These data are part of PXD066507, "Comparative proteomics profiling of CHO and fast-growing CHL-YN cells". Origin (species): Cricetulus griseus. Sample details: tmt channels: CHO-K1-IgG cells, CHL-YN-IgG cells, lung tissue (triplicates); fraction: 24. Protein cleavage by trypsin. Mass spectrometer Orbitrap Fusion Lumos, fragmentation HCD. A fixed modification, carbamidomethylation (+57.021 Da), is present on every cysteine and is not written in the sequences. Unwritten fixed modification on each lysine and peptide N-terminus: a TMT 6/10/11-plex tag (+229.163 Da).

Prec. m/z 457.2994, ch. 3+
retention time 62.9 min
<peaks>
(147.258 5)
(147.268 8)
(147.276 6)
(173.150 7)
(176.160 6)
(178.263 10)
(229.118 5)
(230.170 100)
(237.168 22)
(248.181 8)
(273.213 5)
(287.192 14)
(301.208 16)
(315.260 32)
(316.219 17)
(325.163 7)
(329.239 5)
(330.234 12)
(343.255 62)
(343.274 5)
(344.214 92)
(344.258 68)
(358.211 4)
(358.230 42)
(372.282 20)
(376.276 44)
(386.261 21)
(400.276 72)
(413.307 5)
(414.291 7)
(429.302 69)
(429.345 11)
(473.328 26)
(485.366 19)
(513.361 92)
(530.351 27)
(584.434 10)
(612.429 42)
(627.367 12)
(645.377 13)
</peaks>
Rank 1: GLLVLDGPK
Est. probability: 0.99
Modified residues: only the fixed ones; Calculated mass: 1368.8746 Da; Share of listed intensity explained: 49%; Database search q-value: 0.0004; Neutral mass: 1368.876 Da
Annotated peaks:
230.17,intact tag
237.17,y2 2+
287.19,b1
372.28,a2
376.28,y1
400.28,b2
473.33,y2
485.37,a3
513.36,b3
530.35,y3
584.43,a4
612.43,b4
627.37,y4-H2O
645.38,y4